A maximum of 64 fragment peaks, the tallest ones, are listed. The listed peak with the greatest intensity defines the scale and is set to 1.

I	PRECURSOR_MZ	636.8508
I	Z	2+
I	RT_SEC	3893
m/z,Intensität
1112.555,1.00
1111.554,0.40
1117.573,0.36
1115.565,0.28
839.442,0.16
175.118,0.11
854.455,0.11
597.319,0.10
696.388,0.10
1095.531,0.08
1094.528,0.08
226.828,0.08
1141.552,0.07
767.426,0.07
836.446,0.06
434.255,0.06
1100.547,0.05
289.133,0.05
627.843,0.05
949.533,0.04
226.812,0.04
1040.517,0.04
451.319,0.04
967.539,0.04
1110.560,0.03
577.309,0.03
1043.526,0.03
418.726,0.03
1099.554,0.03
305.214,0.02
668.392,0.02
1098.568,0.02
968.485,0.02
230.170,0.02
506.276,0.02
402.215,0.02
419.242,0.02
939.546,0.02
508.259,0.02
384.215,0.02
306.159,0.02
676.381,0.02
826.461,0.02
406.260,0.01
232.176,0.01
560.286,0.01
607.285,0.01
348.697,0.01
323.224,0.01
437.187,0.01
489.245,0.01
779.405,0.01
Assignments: y1+ = 175.12; y2+ = 306.16; y3+ = 419.24; y4+ = 506.28; y5+ = 577.31; y6+ = 676.38; y7+ = 839.44; b1+ = 434.26; b2+ = 597.32; b3+ = 696.39; b4+ = 767.43; b5+ = 854.46; b6+ = 967.54; y2-NH3+ = 289.13; y3-NH3+ = 402.22; y4-NH3+ = 489.25; y5-NH3+ = 560.29; b5-H2O+ = 836.45; b6-H2O+ = 949.53; a1+ = 406.26; a3+ = 668.39; a5+ = 826.46; a6+ = 939.55; parent-H2O++ = 627.84; intact tag = 305.21
Peptide matches: {"[+304.2071]-EYVASLMR": "99%"}
Mods: a TMTpro tag on the N-terminus | Elemental formula: C50[13C]7H94N12[15N]2O16S | Calculated monoisotopic mass: 1271.6868 Da | Precursor mass error: +0.2 ppm | Bond coverage: 7 of 7 | Protein match: Uncharacterized protein (Bd1161, Q6MNS6) | Residues whose order the peaks leave open: none

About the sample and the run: In terms of species, the sample is from Bdellovibrio bacteriovorus HD100. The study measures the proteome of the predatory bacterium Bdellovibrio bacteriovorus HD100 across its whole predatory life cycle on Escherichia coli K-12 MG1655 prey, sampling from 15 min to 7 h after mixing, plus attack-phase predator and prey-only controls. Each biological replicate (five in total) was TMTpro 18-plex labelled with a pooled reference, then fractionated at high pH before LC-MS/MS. Proteolysis: trypsin. Note that the instrument was Orbitrap Fusion Lumos.